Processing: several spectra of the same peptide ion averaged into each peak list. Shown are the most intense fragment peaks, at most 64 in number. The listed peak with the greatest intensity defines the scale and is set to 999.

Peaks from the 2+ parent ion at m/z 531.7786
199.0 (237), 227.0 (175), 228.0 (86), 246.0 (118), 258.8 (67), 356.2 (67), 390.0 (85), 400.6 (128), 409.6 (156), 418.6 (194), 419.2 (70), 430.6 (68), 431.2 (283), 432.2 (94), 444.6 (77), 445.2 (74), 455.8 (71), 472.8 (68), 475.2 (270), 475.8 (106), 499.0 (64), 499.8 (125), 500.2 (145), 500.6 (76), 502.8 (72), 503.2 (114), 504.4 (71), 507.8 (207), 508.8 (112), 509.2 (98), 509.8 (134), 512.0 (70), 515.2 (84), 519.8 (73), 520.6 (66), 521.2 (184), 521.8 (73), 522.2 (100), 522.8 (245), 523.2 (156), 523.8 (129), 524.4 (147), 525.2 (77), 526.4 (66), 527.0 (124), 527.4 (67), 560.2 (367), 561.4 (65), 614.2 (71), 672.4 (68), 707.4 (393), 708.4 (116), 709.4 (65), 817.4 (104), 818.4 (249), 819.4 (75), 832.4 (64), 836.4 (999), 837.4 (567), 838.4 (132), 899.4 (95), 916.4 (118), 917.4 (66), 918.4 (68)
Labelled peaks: {"246.0": "y(2)+ +VK", "431.2": "y(4)+ +GQ", "560.2": "y(5)+ +E", "707.4": "y(6)+ +M[Oxidation]", "836.4": "y(7)+ +E", "418.6": "y(7)++", "227.0": "b(2)+ +LL", "503.2": "b(4)+ +EM[Oxidation]", "817.4": "b(7)+ +EGQ", "916.4": "b(8)+ +V", "818.4": "y(7)-H2O+", "614.2": "b(5)-H2O+", "899.4": "b(8)-NH3+", "199.0": "a(2)+", "475.2": "y(8)++ or a(4)+", "522.8": "prec-H2O++", "432.2": "y(4)+ iso1", "708.4": "y(6)+ iso1", "837.4": "y(7)+ iso1", "917.4": "b(8)+ iso1"}
Best hit: LLEM[Oxidation]EGQVK (prob. 0.99)
Molecular formula: C45H79N11O16S
Explained intensity: 54%
Stretches of unproven order: G6-Q7

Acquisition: Sample: Danio rerio. Ion dissociation was performed by CID. Fragment tolerance: 0.5 m/z.